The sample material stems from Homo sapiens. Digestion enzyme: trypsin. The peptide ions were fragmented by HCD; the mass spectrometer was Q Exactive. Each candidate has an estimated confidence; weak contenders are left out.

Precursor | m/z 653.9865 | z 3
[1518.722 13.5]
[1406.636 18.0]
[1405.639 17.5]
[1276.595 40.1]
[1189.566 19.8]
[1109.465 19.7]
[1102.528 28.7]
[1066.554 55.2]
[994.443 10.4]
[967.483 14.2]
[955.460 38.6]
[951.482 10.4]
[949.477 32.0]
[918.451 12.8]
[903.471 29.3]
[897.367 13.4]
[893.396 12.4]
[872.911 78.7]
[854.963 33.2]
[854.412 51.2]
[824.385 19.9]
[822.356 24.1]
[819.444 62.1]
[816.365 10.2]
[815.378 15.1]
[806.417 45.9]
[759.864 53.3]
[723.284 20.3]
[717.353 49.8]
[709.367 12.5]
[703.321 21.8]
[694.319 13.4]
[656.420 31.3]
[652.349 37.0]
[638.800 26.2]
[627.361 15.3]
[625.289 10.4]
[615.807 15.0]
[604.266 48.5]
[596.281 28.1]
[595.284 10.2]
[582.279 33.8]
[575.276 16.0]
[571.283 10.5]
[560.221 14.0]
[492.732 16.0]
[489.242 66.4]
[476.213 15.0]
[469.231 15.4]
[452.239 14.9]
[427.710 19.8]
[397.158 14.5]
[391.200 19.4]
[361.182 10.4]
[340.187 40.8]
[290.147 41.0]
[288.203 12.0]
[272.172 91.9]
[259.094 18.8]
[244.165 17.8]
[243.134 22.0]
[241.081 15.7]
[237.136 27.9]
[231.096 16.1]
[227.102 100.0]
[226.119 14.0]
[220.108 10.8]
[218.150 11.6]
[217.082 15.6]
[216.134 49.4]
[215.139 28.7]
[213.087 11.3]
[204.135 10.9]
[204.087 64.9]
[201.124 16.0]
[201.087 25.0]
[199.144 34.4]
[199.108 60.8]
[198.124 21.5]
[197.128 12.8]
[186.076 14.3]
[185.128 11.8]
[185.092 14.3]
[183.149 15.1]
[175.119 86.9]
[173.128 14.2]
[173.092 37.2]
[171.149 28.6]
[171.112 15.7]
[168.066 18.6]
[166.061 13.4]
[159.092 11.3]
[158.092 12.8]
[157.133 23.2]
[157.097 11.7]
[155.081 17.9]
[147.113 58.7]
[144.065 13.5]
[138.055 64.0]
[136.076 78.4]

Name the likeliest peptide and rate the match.
SKPELESSFTHLDQGER - secure, 99%

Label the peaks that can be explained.
y1 175.119
y3 361.182
y4 489.242
y5 604.266
y6 717.353
y7 854.412
y7²⁺ 427.710
y8 955.460
y9 1102.528
y10 1189.566
y10²⁺ 595.284
y11 1276.595
y11²⁺ 638.800
y12 1405.639
y12²⁺ 703.321
y13 1518.722
y13²⁺ 759.864
y14²⁺ 824.385
y15²⁺ 872.911
y15³⁺ 582.279
b2 216.134
b3²⁺ 157.097
y1-NH3 158.092
y8-H2O²⁺ 469.231
y12-H2O²⁺ 694.319
y14-H2O²⁺ 815.378
b2-H2O 198.124
b2-NH3 199.108
internal PEL 340.187
y12 isotope 1406.636